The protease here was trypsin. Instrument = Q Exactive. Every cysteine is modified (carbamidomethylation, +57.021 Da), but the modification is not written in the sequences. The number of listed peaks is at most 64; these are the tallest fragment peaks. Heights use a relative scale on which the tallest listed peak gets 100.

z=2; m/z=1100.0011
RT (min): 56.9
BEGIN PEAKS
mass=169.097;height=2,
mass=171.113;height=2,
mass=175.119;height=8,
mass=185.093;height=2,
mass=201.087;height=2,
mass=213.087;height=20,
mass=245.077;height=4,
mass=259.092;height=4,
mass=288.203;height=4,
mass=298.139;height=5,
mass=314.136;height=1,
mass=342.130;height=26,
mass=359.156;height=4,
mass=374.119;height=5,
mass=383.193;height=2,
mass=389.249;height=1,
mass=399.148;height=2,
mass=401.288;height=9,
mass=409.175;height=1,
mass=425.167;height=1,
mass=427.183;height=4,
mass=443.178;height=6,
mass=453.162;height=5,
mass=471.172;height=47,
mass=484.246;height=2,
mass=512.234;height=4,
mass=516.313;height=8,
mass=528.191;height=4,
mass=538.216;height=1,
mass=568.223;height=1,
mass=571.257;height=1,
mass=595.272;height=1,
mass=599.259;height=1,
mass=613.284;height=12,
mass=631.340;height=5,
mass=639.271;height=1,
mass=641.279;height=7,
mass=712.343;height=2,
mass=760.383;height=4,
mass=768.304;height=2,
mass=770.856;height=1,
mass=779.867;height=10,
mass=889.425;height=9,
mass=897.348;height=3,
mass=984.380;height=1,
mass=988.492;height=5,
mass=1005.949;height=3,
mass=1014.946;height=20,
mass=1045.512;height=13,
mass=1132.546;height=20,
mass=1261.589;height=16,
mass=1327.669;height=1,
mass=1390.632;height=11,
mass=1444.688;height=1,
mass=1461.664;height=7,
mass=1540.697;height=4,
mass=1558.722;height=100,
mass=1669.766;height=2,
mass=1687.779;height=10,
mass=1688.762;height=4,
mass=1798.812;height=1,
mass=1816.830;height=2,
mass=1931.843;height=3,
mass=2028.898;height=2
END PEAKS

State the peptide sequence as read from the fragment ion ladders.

For the precursor at m/z 1100.0011 in charge state 2+, the neutral mass is 2197.988 Da.

y-ion ladder, read starting at the C-terminus, from H2O plus a proton (19.018):
y1 175.119: +156.101 = R
y2 288.203: +113.084 = L/I
y3 401.288: +113.085 = L/I
y4 516.313: +115.025 = D
y5 631.340: +115.027 = D
y6 760.383: +129.043 = E
y7 889.425: +129.042 = E
y8 988.492: +99.067 = V
y9 1045.512: +57.020 = G
y10 1132.546: +87.034 = S
y11 1261.589: +129.043 = E
y12 1390.632: +129.043 = E
y13 1461.664: +71.032 = A
y14 1558.722: +97.058 = P
y15 1687.779: +129.057 = E
y17 1931.843: +244.064 = a gap that fits D + E (order open)
y18 2028.898: +97.055 = P
Beyond the last y ion, up to the whole peptide (MH+): 170.10 = a gap that fits A + V, or G + L/I (order open)

We read the b series from the N-terminus, starting from a proton (1.007):
b2 171.113: +170.106 = a gap that fits A + V, or G + L/I (order open)
b4 383.193: +212.080 = a gap that fits D + P (order open)
b5 512.234: +129.041 = E
b6 641.279: +129.045 = E

Joining the ladders at b 383.193 and y 1931.843: 115.03 = D

Result: {170.106}PDEEPAEESGVEEDDLLR, incomplete where a mass is shown. Read L as L or I.

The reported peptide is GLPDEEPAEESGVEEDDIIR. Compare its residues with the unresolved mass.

The gap of 170.106 is GL, calculated 170.106.
Peptide mass: 2197.986 Da (calculated).

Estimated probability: 0.99
Identified fragments:
  169.097 internal-PA
  171.113 b2
  175.119 y1
  185.093 internal-PD-CO
  201.087 internal-AE
  213.087 internal-PD
  245.077 internal-DE
  259.092 internal-EE
  288.203 y2
  298.139 internal-EPA
  342.130 internal-PDE
  374.119 internal-DEE
  383.193 b4
  401.288 y3
  427.183 internal-EEPA
  471.172 internal-PDEE
  512.234 b5
  516.313 y4
  568.223 internal-PDEEP
  613.284 a6
  631.340 y5
  641.279 b6
  760.383 y6
  770.856 y14-H2O++
  779.867 y14++
  889.425 y7
  988.492 y8
  1005.949 y18-H2O++
  1014.946 y18++
  1045.512 y9
  1132.546 y10
  1261.589 y11
  1390.632 y12
  1461.664 y13
  1558.722 y14
  1669.766 y15-H2O
  1687.779 y15
  1798.812 y16-H2O
  1931.843 y17
  2028.898 y18